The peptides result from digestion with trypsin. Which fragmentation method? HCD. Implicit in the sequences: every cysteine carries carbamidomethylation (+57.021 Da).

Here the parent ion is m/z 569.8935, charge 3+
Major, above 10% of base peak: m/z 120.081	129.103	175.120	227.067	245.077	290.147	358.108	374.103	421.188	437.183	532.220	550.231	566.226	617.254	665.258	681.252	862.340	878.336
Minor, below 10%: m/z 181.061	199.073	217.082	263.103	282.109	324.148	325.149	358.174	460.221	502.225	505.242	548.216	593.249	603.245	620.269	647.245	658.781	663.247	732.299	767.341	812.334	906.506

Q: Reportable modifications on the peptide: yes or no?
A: Yes, the peptide has oxidation on M3.

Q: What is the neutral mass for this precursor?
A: From (m/z − 1.00728) × 3 we get 1706.659 Da.

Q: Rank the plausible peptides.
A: EDM(+15.99)FKDNFDEMDR, 95%

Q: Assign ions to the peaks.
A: {"120.081": "immonium F", "175.120": "y1+", "217.082": "a2+", "227.067": "b2-H2O+", "245.077": "b2+", "263.103": "int FD", "290.147": "y2+", "358.174": "int KDN", "374.103": "b3-H2O+", "421.188": "y3+", "505.242": "int FKDN", "532.220": "y4-H2O+", "550.231": "y4+", "647.245": "y5-H2O+", "658.781": "y10++", "665.258": "y5+", "732.299": "y11++", "812.334": "y6+", "878.336": "b7-H2O+"}

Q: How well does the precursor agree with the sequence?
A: The calculated m/z comes out at 569.8924, for an error of +2.0 ppm.